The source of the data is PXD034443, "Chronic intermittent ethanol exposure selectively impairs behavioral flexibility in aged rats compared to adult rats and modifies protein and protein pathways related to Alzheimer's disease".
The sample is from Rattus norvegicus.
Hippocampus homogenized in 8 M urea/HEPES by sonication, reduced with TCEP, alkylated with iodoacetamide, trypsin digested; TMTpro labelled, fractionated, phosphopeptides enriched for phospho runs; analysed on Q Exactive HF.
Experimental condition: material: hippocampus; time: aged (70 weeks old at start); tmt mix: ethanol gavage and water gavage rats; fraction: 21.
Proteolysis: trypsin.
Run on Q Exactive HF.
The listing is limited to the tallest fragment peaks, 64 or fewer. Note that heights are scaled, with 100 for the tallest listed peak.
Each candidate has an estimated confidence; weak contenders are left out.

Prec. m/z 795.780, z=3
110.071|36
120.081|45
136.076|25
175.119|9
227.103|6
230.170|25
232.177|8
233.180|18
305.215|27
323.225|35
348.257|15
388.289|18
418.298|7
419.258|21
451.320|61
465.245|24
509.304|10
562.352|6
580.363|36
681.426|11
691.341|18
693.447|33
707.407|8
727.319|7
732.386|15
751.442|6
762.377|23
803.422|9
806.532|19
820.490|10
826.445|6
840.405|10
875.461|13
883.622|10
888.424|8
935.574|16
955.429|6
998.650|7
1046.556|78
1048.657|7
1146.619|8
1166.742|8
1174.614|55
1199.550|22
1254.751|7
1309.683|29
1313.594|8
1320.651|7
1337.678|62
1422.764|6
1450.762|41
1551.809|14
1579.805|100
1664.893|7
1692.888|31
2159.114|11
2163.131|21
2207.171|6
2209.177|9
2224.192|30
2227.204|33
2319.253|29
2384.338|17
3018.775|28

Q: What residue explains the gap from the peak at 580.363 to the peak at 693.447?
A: A difference of 113.084 is observed; it matches leucine or isoleucine (L/I), residue mass 113.084.

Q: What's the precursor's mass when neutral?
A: Taking the proton mass 1.00728 off the m/z and then multiplying by 3 gives 2384.318 Da.

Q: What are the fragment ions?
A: 1579.81 is b10, 1046.56 is b6, 1337.68 is b8, 451.32 is y1, 1174.61 is b7, 1450.76 is b9, 580.36 is y2, 693.45 is y3, 1692.89 is b11, 1309.68 is a8, 305.22 is tag ion, 136.08 is immonium Y, 806.53 is y4, 935.57 is y5, 1551.81 is a10, 1146.62 is a7, 1048.66 is y6, 1664.89 is a11, 1320.65 is b8-NH3, 562.35 is y2-H2O, 1422.76 is a9

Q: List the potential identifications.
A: [TMTpro]-RDQLNDQYLELLEK[TMTpro] - 99%